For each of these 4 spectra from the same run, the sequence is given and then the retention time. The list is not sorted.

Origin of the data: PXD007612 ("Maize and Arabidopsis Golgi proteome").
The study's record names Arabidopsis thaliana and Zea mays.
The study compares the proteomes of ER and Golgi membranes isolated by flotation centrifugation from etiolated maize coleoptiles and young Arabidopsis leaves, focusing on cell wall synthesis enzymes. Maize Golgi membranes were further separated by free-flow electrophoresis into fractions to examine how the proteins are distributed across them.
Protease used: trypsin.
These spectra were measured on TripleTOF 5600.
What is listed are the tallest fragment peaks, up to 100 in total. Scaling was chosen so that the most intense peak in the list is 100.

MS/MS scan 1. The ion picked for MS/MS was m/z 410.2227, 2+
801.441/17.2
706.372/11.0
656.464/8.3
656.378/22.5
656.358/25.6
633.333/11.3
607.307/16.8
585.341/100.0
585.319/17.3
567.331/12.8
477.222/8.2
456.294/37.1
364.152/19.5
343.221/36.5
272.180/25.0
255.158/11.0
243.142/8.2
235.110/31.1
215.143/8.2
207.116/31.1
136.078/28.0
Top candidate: YAELAPR (99%)
Peaks accounted for:
272.180 y2
343.221 y3
456.294 y4
585.341 y5
656.378 y6
235.110 b2
364.152 b3
567.331 y5-H2O
207.116 a2
136.078 immonium Y
Recorded at 19.9 min

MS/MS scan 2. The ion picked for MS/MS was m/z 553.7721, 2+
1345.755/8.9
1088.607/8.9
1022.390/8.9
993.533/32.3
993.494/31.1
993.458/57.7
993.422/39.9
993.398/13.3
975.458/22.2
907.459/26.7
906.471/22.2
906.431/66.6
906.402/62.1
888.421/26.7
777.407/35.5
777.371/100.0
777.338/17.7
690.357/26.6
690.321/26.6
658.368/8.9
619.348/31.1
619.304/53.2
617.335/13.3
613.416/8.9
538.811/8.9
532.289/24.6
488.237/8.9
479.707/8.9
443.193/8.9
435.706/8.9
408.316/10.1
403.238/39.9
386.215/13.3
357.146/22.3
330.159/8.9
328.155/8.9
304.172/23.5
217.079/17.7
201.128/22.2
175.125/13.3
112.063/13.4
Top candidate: LSESASEVER (99%)
Peaks accounted for:
175.125 y1
304.172 y2
403.238 y3
532.289 y4
619.304 y5
690.357 y6
777.371 y7
906.431 y8
993.458 y9
201.128 b2
330.159 b3
488.237 b5
386.215 y3-NH3
888.421 y8-H2O
975.458 y9-H2O
Recorded at 17.6 min

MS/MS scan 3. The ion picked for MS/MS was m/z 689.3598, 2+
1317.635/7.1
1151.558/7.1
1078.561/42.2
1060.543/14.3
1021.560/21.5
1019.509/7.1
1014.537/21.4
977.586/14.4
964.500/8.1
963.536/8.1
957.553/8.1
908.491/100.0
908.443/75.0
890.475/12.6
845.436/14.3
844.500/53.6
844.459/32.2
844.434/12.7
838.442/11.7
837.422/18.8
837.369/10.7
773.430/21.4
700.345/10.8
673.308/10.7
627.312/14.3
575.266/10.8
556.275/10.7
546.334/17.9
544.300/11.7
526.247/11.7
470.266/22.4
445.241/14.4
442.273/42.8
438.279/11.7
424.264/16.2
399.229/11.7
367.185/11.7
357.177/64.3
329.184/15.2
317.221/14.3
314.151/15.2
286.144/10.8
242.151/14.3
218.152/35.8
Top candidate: ADIGIAM(+15.99)GSGTAVAK (99%)
Peaks accounted for:
218.152 y2
317.221 y3
546.334 y6
837.422 y9
908.443 y10
1021.560 y11
1078.561 y12
357.177 b4
470.266 b5
773.430 y9-CH4SO
844.459 y10-CH4SO
957.553 y11-CH4SO
1060.543 y12-H2O
329.184 a4
442.273 a5
242.151 int GIA
286.144 int DIG
399.229 int DIGI
Recorded at 25.4 min

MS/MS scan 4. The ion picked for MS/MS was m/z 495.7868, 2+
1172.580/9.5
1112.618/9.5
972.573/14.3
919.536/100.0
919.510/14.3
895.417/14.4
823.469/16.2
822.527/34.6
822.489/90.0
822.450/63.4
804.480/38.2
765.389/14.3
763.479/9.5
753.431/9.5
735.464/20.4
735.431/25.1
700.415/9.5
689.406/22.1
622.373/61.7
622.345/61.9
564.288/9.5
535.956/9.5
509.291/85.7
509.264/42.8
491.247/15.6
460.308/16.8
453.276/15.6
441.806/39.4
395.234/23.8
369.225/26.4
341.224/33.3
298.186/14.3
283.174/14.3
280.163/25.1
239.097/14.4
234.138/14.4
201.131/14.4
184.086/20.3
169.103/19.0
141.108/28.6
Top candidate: APSLLGGFTK (99%)
Peaks accounted for:
395.234 y3
509.264 y5
622.345 y6
735.431 y7
822.489 y8
919.536 y9
169.103 b2
369.225 b4
491.247 y5-H2O
804.480 y8-H2O
141.108 a2
341.224 a4
Recorded at 37.7 min